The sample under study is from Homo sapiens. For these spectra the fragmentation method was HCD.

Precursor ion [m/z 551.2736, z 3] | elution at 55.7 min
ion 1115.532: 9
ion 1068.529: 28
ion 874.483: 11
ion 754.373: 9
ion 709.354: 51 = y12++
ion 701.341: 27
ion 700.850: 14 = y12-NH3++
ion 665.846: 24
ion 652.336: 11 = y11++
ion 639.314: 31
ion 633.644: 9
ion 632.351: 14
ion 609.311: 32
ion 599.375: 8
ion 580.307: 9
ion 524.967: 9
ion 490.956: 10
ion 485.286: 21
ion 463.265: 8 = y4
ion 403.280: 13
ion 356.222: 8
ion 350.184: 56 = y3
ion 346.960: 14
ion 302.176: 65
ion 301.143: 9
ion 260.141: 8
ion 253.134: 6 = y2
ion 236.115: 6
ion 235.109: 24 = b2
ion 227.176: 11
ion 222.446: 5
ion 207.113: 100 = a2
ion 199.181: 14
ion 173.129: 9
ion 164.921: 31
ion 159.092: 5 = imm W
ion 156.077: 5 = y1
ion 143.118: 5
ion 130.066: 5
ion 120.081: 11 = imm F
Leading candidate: SFNSLWM[+15.9949]HGLLPPH
Confidence: 0.90
Not ruled out: none in contention
PTMs: oxidation on M7
Elemental formula: C77H110N20O19S
Calculated monoisotopic mass: 1650.7977 Da
Explained intensity: 39%
From protein: Ameloblastin (AMBN, Q9NP70)
Species: Homo sapiens
Measured neutral mass: 1650.799 Da
Residues whose order the peaks leave open: S1-F2, S4-L10